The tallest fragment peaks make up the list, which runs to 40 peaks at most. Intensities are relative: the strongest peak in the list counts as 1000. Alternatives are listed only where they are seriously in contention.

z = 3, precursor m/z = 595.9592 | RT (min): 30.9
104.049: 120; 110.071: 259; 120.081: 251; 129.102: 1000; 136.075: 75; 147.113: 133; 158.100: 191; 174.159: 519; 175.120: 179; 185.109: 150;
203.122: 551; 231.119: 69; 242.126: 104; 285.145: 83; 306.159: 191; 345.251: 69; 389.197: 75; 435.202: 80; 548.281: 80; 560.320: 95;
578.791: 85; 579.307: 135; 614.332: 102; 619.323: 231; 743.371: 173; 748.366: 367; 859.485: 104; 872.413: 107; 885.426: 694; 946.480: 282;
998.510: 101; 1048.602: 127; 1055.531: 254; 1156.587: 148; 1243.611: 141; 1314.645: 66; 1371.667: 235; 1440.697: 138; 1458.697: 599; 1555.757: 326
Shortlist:
  MVPSGASTGIHEALEMR | confident
Theoretical neutral mass: 1784.8549 Da; Share of listed intensity explained: 55%; Bonds covered: 15 of 16; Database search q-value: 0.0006; Observed mass: 1784.856 Da; Termini: one end was not made by the enzyme
Fragment matches: imm. H at 110.071, y1 at 175.120, a2 at 203.122, b2 at 231.119, y2 at 306.159, y3 at 435.202, y4 at 548.281, y10^2 at 578.791, y5 at 619.323, y6 at 748.366, y7 at 885.426, y8 at 998.510, y9 at 1055.531, y10 at 1156.587, y11 at 1243.611, y12 at 1314.645, y13 at 1371.667, y14-18 at 1440.697, y14 at 1458.697, y15 at 1555.757

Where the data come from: The proteins underwent trypsin digestion.